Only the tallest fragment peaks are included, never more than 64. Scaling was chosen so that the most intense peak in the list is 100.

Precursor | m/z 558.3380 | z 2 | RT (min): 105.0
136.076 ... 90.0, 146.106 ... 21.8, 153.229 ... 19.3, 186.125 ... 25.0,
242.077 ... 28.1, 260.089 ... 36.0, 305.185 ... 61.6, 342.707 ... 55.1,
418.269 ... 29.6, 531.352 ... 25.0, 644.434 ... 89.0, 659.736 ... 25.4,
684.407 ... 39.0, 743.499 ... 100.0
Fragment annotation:
y2-H2O 186.125
b3-H2O 242.077
b3 260.089
y3 305.185
y4 418.269
y5 531.352
y6 644.434
y7 743.499
ID: DGSIVLLITGK, 0.99
Modified residues: none | Calculated monoisotopic mass: 1114.6598 Da | Mass error: +1.5 ppm | Bond coverage: 6 of 10 | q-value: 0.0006 | Source protein: Vigilin (BV898_13613, A0A1W0WA99) | Neutral mass: 1114.661 Da | Residues the ladder does not order: D1-S3, T9-K11

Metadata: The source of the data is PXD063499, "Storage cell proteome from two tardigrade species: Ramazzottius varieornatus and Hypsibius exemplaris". The study covers Ramazzottius varieornatus and Hypsibius exemplaris. Sample details: material: storage cells; treatment: starved 48 h. Digestion of the proteins employed trypsin. Instrument: Orbitrap Exploris 480, HCD.